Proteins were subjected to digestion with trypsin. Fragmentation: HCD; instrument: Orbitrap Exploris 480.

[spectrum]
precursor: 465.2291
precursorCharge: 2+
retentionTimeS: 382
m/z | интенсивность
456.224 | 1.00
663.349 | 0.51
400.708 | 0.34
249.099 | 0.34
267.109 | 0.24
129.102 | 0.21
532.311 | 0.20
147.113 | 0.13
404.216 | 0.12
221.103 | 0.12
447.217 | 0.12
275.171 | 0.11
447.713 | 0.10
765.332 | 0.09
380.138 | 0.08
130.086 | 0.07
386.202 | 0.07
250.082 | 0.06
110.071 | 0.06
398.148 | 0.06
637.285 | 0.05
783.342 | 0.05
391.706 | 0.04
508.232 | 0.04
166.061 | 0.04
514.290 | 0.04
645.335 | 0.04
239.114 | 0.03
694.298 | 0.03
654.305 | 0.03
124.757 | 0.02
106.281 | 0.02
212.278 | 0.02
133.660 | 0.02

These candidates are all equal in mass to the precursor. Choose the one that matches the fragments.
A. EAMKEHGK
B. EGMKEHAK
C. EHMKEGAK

EHMKEGAK, option C.

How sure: very strong
Ions assigned: 147.11: y1, 275.17: y3, 404.22: y4, 532.31: y5, 663.35: y6, 400.71: y7 2+, 267.11: b2, 398.15: b3, 783.34: b7, 129.10: y1-H2O, 130.09: y1-NH3, 386.20: y4-H2O, 514.29: y5-H2O, 645.34: y6-H2O, 391.71: y7-H2O 2+, 249.10: b2-H2O, 380.14: b3-H2O, 508.23: b4-H2O, 637.29: b5-H2O, 694.30: b6-H2O, 765.33: b7-H2O, 239.11: a2, 456.22: parent-H2O 2+, 110.07: Imm-H